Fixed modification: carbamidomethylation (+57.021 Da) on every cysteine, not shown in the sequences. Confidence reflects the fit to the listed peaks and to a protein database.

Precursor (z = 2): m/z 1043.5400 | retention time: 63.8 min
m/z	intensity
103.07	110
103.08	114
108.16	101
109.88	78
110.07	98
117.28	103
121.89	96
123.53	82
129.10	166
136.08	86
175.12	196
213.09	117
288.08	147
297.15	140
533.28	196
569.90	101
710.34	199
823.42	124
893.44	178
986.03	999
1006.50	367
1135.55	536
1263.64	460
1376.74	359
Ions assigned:
m/z 175.12: y_1
m/z 213.09: b_2
m/z 297.15: internal PAQ
m/z 533.28: y_4
m/z 710.34: b_7
m/z 823.42: b_8
m/z 893.44: y_7
m/z 986.03: y_17^2
m/z 1006.50: y_8
m/z 1135.55: y_9
m/z 1263.64: y_10
m/z 1376.74: y_11
Potential peptides:
  DPAQGQLLKELMQTPNFR, probability 0.99
Chemical formula: C91H148N26O28S; Precursor mass error: -1.1 ppm; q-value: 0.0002; Protein's organism: Homo sapiens; Measured neutral mass: 2085.065 Da; Residues whose order the peaks leave open: A3-L7, M12-T14, P15-F17

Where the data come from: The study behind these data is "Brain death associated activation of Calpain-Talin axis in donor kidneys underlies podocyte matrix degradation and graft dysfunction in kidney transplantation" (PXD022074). Organism of origin: Homo sapiens. The study asks whether proteolytic degradation of podocyte cytoskeletal proteins in kidneys donated after brain death relates to post-transplant graft dysfunction. Pooled donor kidney biopsies from suboptimal and good outcome groups were separated by SDS-PAGE, and gel lanes were cut into slices for protein topography and migration analysis (PROTOMAP). Each pool was run in two aliquot lanes. Recorded for this sample: run type: fraction series; material: kidney cortex biopsy, pooled; fraction: gel slice 16. Proteolysis was carried out with trypsin. Tandem mass spectra were obtained on Q Exactive HF.